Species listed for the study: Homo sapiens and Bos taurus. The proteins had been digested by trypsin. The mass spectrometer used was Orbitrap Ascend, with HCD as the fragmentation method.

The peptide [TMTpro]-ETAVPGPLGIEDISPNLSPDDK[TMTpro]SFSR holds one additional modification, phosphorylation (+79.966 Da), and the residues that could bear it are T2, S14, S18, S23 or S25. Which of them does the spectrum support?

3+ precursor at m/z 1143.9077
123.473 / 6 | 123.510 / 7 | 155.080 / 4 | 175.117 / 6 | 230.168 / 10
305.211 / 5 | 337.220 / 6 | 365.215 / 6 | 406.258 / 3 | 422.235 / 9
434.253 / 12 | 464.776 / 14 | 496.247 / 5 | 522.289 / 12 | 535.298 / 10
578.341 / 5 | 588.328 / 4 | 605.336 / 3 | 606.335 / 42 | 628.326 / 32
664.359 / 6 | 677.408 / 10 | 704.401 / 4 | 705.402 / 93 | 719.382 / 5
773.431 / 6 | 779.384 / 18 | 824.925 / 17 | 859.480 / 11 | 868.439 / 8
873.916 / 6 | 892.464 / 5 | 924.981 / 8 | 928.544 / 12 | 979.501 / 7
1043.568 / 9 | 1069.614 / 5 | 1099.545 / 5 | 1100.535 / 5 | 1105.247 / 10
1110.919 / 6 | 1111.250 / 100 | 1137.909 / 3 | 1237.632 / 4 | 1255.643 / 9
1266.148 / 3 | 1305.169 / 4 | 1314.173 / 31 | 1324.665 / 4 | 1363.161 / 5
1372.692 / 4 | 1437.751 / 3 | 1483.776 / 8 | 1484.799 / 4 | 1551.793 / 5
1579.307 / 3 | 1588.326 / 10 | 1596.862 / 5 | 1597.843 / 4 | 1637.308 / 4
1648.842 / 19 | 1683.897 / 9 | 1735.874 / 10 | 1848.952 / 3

The modification is on S18: [TMTpro]-ETAVPGPLGIEDISPNLS[Phospho]PDDK[TMTpro]SFSR. S18, not S14, is consistent with y12(2+) at 873.916 and b14 at 1683.897. S18, not S23, is consistent with y5(2+) at 464.776, y8(2+) at 628.326 and y5 at 928.544. Take y5(2+) at 464.776, y8(2+) at 628.326 and y5 at 928.544: this evidence fits S18 and not S25.

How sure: very high
Fragment matches:
1111.250	precursor-98(3+)
705.402	b4
606.335	b3
628.326	y8(2+)
1314.173	y22-98(2+)
1648.842	y12-98
824.925	y12-98(2+)
464.776	y5(2+)
434.253	b1
928.544	y5
522.289	y6(2+)
859.480	b6
1735.874	y13-98
677.408	a4
535.298	b2
1043.568	y6
1255.643	y8
422.235	PGPLG internal
1683.897	b14
868.439	y13-98(2+)
924.981	y14-98(2+)
1483.776	b12
365.215	PGPL internal
873.916	y12(2+)
175.117	y1
1596.862	b13
578.341	a3
1069.614	b8
1363.161	y22(2+)
496.247	y4
305.211	intact tag
719.382	y10-98(2+)
1551.793	y11-98
1237.632	y8-18
588.328	b3-18
155.080	PG internal
1324.665	y9-98
406.258	a1
1579.307	b25-98(2+)
1437.751	y10-98
1137.909	precursor-18(3+)
1848.952	y14-98